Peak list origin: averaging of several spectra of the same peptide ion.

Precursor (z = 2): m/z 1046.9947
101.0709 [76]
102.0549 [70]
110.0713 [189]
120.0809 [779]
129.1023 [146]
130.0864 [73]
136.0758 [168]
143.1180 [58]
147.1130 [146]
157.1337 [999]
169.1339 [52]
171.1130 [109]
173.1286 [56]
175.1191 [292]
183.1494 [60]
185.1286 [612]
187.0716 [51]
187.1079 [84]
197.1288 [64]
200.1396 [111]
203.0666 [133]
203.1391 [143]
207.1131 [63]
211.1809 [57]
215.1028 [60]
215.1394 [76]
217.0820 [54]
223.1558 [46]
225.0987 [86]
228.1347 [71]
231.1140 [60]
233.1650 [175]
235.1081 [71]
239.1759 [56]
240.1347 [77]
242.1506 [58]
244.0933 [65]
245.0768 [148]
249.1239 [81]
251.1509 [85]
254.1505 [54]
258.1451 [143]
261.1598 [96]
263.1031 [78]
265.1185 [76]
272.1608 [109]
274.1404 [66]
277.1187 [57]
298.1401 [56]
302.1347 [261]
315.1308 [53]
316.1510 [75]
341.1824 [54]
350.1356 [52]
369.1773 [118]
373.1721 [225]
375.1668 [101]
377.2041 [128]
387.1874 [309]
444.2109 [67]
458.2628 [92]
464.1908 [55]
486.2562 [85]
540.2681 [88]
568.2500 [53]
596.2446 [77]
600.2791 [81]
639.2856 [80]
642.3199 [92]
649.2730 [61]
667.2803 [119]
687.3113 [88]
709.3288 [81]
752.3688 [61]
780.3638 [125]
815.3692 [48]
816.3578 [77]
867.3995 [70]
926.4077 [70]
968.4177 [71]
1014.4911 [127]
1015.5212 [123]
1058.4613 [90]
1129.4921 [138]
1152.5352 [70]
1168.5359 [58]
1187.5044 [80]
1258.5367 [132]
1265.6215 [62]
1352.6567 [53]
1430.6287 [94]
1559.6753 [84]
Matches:
1. AISDVADQQSHLSFDEFLA (confidence 90%)
Modifications: none | Bond coverage: 8 of 18 | Source protein: 5'-methylthioadenosine/S-adenosylhomocysteine nucleosidase (mtnN, P0AF12) | Position in protein: 194-212 | Taxon: Escherichia coli | Residues the ladder does not order: A1-I2, A6-H11, F14-F17, L18-A19
Matched peaks: 101.0709 = Imm-Q; 102.0549 = Imm-E; 110.0713 = Imm-H; 120.0809 = Imm-F; 157.1337 = a2; 185.1286 = b2; 203.1391 = y2; 254.1505 = b3-H2O; 272.1608 = b3; 298.1401 = int. ISD-H2O; 302.1347 = int. SDV; 315.1308 = int. ADQ; 316.1510 = int. ISD; 350.1356 = int. SFD; 369.1773 = b4-H2O; 373.1721 = int. SDVA; 387.1874 = b4; 458.2628 = a5; 486.2562 = b5; 568.2500 = b11-NH3^2+; 1152.5352 = b11; 1265.6215 = b12; 1352.6567 = b13

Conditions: Sample: Escherichia coli. Fragmentation = HCD.